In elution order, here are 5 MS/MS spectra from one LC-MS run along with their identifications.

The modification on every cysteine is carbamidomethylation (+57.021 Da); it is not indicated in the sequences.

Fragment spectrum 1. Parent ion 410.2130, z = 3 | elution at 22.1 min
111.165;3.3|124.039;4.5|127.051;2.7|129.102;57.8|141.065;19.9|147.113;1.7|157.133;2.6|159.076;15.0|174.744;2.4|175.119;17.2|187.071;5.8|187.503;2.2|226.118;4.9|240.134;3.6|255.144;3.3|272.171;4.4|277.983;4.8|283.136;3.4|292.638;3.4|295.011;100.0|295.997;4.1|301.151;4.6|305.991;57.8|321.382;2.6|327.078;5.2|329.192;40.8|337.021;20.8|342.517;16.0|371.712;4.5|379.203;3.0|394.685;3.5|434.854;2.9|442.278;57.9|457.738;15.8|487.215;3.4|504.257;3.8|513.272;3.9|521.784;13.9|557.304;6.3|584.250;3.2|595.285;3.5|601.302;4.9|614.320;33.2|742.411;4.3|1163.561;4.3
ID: GEKGDKGDLGPR
Posterior probability: 0.99
Elemental formula: C50H85N17O19 | Matched intensity: 39% | Measured neutral mass: 1227.617 Da
Peak assignments:
111.165;3.3 (none)|124.039;4.5 (none)|127.051;2.7 (none)|129.102;57.8 (none)|141.065;19.9 (none)|147.113;1.7 (none)|157.133;2.6 (none)|159.076;15.0 (a2)|174.744;2.4 (none)|175.119;17.2 (y1)|187.071;5.8 (b2)|187.503;2.2 (none)|226.118;4.9 (none)|240.134;3.6 (none)|255.144;3.3 (y2-17)|272.171;4.4 (y2)|277.983;4.8 (none)|283.136;3.4 (none)|292.638;3.4 (none)|295.011;100.0 (none)|295.997;4.1 (none)|301.151;4.6 (int(KGD))|305.991;57.8 (none)|321.382;2.6 (none)|327.078;5.2 (none)|329.192;40.8 (y3)|337.021;20.8 (none)|342.517;16.0 (none)|371.712;4.5 (y7(2+))|379.203;3.0 (none)|394.685;3.5 (none)|434.854;2.9 (none)|442.278;57.9 (y4)|457.738;15.8 (y9(2+))|487.215;3.4 (b5)|504.257;3.8 (none)|513.272;3.9 (y10-17(2+))|521.784;13.9 (y10(2+))|557.304;6.3 (y5)|584.250;3.2 (none)|595.285;3.5 (none)|601.302;4.9 (none)|614.320;33.2 (y6)|742.411;4.3 (none)|1163.561;4.3 (none)

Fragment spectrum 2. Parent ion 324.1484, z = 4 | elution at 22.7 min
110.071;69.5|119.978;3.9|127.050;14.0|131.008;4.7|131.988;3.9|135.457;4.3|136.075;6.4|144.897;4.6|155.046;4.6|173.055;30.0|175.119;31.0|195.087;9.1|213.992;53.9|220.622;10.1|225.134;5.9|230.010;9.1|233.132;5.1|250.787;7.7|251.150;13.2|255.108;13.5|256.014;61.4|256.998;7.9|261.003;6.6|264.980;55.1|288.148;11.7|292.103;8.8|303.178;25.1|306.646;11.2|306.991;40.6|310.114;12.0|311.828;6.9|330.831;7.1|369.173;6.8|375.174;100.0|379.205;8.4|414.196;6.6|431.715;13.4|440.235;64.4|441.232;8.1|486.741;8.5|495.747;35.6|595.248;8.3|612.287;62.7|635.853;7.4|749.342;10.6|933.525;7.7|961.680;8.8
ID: MGN[Deamidated]GALHGDHQR
Posterior probability: 0.99
Elemental formula: C51H80N20O18S | Matched intensity: 60% | Measured neutral mass: 1292.564 Da
Peak assignments:
110.071;69.5 (imm(H))|119.978;3.9 (none)|127.050;14.0 (none)|131.008;4.7 (none)|131.988;3.9 (none)|135.457;4.3 (none)|136.075;6.4 (none)|144.897;4.6 (none)|155.046;4.6 (none)|173.055;30.0 (int(GN[Deamidated]))|175.119;31.0 (y1)|195.087;9.1 (int(HG))|213.992;53.9 (none)|220.622;10.1 (y3(2+))|225.134;5.9 (none)|230.010;9.1 (none)|233.132;5.1 (none)|250.787;7.7 (none)|251.150;13.2 (int(LH))|255.108;13.5 (none)|256.014;61.4 (none)|256.998;7.9 (none)|261.003;6.6 (none)|264.980;55.1 (none)|288.148;11.7 (y7(3+))|292.103;8.8 (none)|303.178;25.1 (y2)|306.646;11.2 (y5(2+))|306.991;40.6 (none)|310.114;12.0 (int(HGD))|311.828;6.9 (y8(3+))|330.831;7.1 (y9(3+))|369.173;6.8 (y10(3+))|375.174;100.0 (y6(2+))|379.205;8.4 (none)|414.196;6.6 (none)|431.715;13.4 (y7(2+))|440.235;64.4 (y3)|441.232;8.1 (none)|486.741;8.5 (y9-18(2+))|495.747;35.6 (y9(2+))|595.248;8.3 (y5-17)|612.287;62.7 (y5)|635.853;7.4 (none)|749.342;10.6 (y6)|933.525;7.7 (none)|961.680;8.8 (none)

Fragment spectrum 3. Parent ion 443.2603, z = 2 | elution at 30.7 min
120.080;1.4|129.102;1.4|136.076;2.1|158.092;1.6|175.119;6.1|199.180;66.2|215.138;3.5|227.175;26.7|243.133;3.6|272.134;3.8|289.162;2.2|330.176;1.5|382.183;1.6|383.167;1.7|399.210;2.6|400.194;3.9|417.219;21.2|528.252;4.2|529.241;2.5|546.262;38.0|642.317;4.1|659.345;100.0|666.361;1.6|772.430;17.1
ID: ILIEQNR
Posterior probability: 0.99
Elemental formula: C38H68N12O12 | Matched intensity: 96% | Measured neutral mass: 884.506 Da
Peak assignments:
120.080;1.4 (none)|129.102;1.4 (none)|136.076;2.1 (none)|158.092;1.6 (y1-17)|175.119;6.1 (y1)|199.180;66.2 (a2)|215.138;3.5 (int(IE-28))|227.175;26.7 (b2)|243.133;3.6 (int(IE))|272.134;3.8 (y2-17)|289.162;2.2 (y2)|330.176;1.5 (y5(2+))|382.183;1.6 (none)|383.167;1.7 (none)|399.210;2.6 (y3-18)|400.194;3.9 (y3-17)|417.219;21.2 (y3)|528.252;4.2 (y4-18)|529.241;2.5 (none)|546.262;38.0 (y4)|642.317;4.1 (y5-17)|659.345;100.0 (y5)|666.361;1.6 (none)|772.430;17.1 (y6)

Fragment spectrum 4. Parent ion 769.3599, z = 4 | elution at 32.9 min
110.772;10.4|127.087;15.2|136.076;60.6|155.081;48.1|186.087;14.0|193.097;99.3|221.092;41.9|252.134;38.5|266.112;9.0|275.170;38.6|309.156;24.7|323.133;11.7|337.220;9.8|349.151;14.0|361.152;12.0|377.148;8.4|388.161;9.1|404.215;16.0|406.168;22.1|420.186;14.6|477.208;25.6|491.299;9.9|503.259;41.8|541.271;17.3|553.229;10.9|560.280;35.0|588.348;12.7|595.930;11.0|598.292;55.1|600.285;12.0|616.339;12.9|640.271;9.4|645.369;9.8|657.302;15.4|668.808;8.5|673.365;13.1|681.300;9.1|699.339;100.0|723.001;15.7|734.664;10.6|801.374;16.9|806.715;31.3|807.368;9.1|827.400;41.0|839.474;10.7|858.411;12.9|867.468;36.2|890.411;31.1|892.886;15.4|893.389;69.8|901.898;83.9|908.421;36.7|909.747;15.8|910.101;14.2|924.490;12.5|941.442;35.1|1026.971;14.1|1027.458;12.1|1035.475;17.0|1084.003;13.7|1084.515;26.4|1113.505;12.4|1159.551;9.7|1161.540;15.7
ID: GYQGPPGPPGPPGIPGNHGNNGNNGATGHEGAK
Posterior probability: 0.99
Elemental formula: C130H192N44O44 | Matched intensity: 73% | Measured neutral mass: 3073.410 Da
Peak assignments:
110.772;10.4 (none)|127.087;15.2 (int(GP-28))|136.076;60.6 (imm(Y))|155.081;48.1 (int(GP))|186.087;14.0 (int(QG))|193.097;99.3 (a2)|221.092;41.9 (b2)|252.134;38.5 (int(GPP))|266.112;9.0 (none)|275.170;38.6 (y3)|309.156;24.7 (int(GPPG))|323.133;11.7 (none)|337.220;9.8 (none)|349.151;14.0 (b3)|361.152;12.0 (none)|377.148;8.4 (none)|388.161;9.1 (b4-18)|404.215;16.0 (y4)|406.168;22.1 (b4)|420.186;14.6 (none)|477.208;25.6 (none)|491.299;9.9 (none)|503.259;41.8 (int(PPGPPG))|541.271;17.3 (y5)|553.229;10.9 (none)|560.280;35.0 (none)|588.348;12.7 (none)|595.930;11.0 (none)|598.292;55.1 (y6)|600.285;12.0 (none)|616.339;12.9 (none)|640.271;9.4 (b7-17)|645.369;9.8 (none)|657.302;15.4 (b7)|668.808;8.5 (none)|673.365;13.1 (none)|681.300;9.1 (none)|699.339;100.0 (y7)|723.001;15.7 (y23(3+))|734.664;10.6 (none)|801.374;16.9 (none)|806.715;31.3 (y26(3+))|807.368;9.1 (none)|827.400;41.0 (y9)|839.474;10.7 (none)|858.411;12.9 (none)|867.468;36.2 (none)|890.411;31.1 (y29(3+))|892.886;15.4 (y19-18(2+))|893.389;69.8 (y19-17(2+))|901.898;83.9 (y19(2+))|908.421;36.7 (b10)|909.747;15.8 (none)|910.101;14.2 (none)|924.490;12.5 (none)|941.442;35.1 (y10)|1026.971;14.1 (y22-17(2+))|1027.458;12.1 (none)|1035.475;17.0 (y22(2+))|1084.003;13.7 (y23(2+))|1084.515;26.4 (b12-18)|1113.505;12.4 (none)|1159.551;9.7 (b13)|1161.540;15.7 (none)

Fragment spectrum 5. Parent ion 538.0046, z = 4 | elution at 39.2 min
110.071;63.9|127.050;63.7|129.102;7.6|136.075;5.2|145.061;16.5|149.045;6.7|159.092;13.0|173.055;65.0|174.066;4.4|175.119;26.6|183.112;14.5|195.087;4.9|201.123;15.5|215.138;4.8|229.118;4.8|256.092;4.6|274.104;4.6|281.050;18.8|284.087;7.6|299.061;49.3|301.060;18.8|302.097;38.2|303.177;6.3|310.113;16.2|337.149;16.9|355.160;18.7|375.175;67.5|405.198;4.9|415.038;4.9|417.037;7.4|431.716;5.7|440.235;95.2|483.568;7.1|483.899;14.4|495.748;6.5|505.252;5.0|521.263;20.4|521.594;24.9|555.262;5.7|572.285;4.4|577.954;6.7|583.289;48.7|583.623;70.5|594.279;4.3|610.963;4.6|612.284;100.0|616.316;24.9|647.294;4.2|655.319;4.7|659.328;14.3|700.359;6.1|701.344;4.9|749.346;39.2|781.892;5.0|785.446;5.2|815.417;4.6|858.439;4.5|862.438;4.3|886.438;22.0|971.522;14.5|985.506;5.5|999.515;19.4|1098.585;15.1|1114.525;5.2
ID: GDEVWLRMGN[Deamidated]GALHGDHQR
Posterior probability: 0.99
Elemental formula: C90H137N31O29S | Matched intensity: 59% | Measured neutral mass: 2147.989 Da
Peak assignments:
110.071;63.9 (imm(H))|127.050;63.7 (none)|129.102;7.6 (none)|136.075;5.2 (none)|145.061;16.5 (a2)|149.045;6.7 (none)|159.092;13.0 (imm(W))|173.055;65.0 (b2)|174.066;4.4 (none)|175.119;26.6 (y1)|183.112;14.5 (none)|195.087;4.9 (int(HG))|201.123;15.5 (int(EV-28))|215.138;4.8 (none)|229.118;4.8 (int(EV))|256.092;4.6 (none)|274.104;4.6 (a3)|281.050;18.8 (none)|284.087;7.6 (b3-18)|299.061;49.3 (none)|301.060;18.8 (none)|302.097;38.2 (b3)|303.177;6.3 (y2)|310.113;16.2 (int(HGD))|337.149;16.9 (none)|355.160;18.7 (none)|375.175;67.5 (y6(2+))|405.198;4.9 (none)|415.038;4.9 (none)|417.037;7.4 (none)|431.716;5.7 (y7(2+))|440.235;95.2 (y3)|483.568;7.1 (none)|483.899;14.4 (y13(3+))|495.748;6.5 (y9(2+))|505.252;5.0 (none)|521.263;20.4 (none)|521.594;24.9 (y14(3+))|555.262;5.7 (y4)|572.285;4.4 (none)|577.954;6.7 (none)|583.289;48.7 (none)|583.623;70.5 (y15(3+))|594.279;4.3 (y5-18)|610.963;4.6 (none)|612.284;100.0 (y5)|616.316;24.9 (none)|647.294;4.2 (y12(2+))|655.319;4.7 (none)|659.328;14.3 (none)|700.359;6.1 (none)|701.344;4.9 (none)|749.346;39.2 (y6)|781.892;5.0 (y14(2+))|785.446;5.2 (none)|815.417;4.6 (none)|858.439;4.5 (none)|862.438;4.3 (y7)|886.438;22.0 (none)|971.522;14.5 (none)|985.506;5.5 (none)|999.515;19.4 (none)|1098.585;15.1 (none)|1114.525;5.2 (none)

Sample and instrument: The origin of the sample is Homo sapiens. Peptides were produced with trypsin as the protease. Acquired with HCD fragmentation.